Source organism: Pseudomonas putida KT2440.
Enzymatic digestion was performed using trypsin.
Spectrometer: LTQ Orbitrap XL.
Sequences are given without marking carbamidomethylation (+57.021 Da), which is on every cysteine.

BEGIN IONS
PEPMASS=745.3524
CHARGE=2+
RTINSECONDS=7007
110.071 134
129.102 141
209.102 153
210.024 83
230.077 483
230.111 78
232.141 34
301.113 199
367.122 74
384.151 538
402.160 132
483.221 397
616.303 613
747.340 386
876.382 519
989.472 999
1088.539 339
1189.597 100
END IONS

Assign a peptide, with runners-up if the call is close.
DNATVIEMPGTEGR
How sure: very strong, 99%

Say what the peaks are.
{"y9": 989.472, "y6": 616.303, "b4-H2O": 384.151, "y8": 876.382, "b2": 230.077, "b5-H2O": 483.221, "y7": 747.340, "y10": 1088.539, "b3": 301.113, "b4": 402.160, "y11": 1189.597, "y2": 232.141}

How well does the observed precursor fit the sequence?
Theoretical m/z = 745.3512, thus error = +1.6 ppm.

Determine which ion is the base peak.
The peak at m/z 989.472 is y9: the last 9 residues (IEMPGTEGR), charge 1+.

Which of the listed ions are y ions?
y2, y6, y7, y8, y9, y10 and y11.

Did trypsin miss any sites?
No, none.